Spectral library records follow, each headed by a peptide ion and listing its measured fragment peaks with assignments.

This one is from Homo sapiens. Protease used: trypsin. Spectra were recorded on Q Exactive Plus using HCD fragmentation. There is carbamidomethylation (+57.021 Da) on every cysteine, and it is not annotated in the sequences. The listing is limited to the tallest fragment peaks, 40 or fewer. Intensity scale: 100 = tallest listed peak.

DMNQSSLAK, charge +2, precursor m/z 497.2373
'70.066','46'; '72.081','40'
'84.045','23' (imm Q-NH3); '84.081','32' (imm K-NH3)
'86.097','72' (imm L/I); '87.056','15' (imm N)
'88.040','52' (a1); '101.071','16' (imm Q)
'102.055','23'; '104.053','31' (imm M)
'110.071','17'; '120.081','7'
'129.102','45' (y1-H2O); '130.086','20' (y1-NH3)
'132.076','6'; '136.076','44'
'143.118','17'; '147.112','40' (y1)
'153.065','5'; '171.076','100'
'175.118','18'; '187.071','7'
'218.151','23' (y2); '219.080','99' (a2)
'224.138','6'; '235.144','17'
'243.110','7'; '247.074','17' (b2)
'251.102','95'; '279.097','31'
'350.135','18'; '452.237','18'
'505.294','21' (y5); '533.289','6'
'633.353','13' (y6); '646.381','23'
'717.414','41'; '730.371','13' (y7-NH3)
'734.329','6'; '747.398','40' (y7)
Reliability: near certain

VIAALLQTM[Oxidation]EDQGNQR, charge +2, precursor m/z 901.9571
'175.119','17' (y1); '185.128','8' (internal IA)
'185.165','37' (a2); '213.160','46' (b2)
'242.150','12' (internal LQ); '256.165','50' (internal IAA)
'284.196','62' (b3); '303.177','13' (y2)
'327.238','23' (a4); '341.252','11'
'355.234','100' (b4); '369.249','38' (internal IAAL)
'397.281','9'; '417.220','8' (y3)
'423.298','14'; '440.323','15' (a5)
'468.318','63' (b5); '474.242','29' (y4)
'482.327','12'; '581.398','13' (b6)
'602.300','42' (y5); '717.329','20' (y6)
'846.370','20' (y7); '929.413','14'
'993.403','28' (y8); '1030.456','30' (y9-CH4SO)
'1094.453','59' (y9); '1141.492','14'
'1158.512','32' (y10-CH4SO); '1204.499','13' (y10-H2O)
'1205.493','22' (y10-NH3); '1206.479','9'
'1222.513','60' (y10); '1271.594','39' (y11-CH4SO)
'1317.593','8' (y11-H2O); '1318.590','8' (y11-H2O 13C)
'1335.594','63' (y11); '1384.681','13' (y12-CH4SO)
'1448.676','23' (y12); '1590.748','10' (y14)
Reliability: near certain